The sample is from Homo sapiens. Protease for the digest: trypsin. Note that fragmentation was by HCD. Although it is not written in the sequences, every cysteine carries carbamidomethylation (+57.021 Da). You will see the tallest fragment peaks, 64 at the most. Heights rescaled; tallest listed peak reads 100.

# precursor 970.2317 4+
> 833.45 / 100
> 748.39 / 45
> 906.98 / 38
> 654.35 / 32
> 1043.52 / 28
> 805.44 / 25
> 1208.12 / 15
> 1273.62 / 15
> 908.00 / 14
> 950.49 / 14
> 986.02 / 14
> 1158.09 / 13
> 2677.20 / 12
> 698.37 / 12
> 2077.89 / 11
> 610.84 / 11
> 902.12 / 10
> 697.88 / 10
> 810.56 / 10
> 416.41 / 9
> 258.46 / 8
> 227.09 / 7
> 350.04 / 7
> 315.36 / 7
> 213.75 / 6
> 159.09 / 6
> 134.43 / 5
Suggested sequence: VGLWGFQQIESSMTDLDASFGLTSSPIPGLEGRPER, probability 90%
Molecular formula: C171H265N45O56S
Precursor error: -0.4 ppm
Share of listed intensity explained: 70%
Cleavages seen: 11 of 35
Fragment assignments:
y(11)++ 610.84
y(12)++ 654.35
y(13)++ 697.88
y(14)++ 748.39
y(16)++ 833.45
y(17)++ 906.98
y(18)++ 950.49
y(19)++ 986.02
y(20)++ 1043.52
y(23)++ 1208.12
y(24)++ 1273.62
immonium W 159.09
y(13)++ isotope 698.37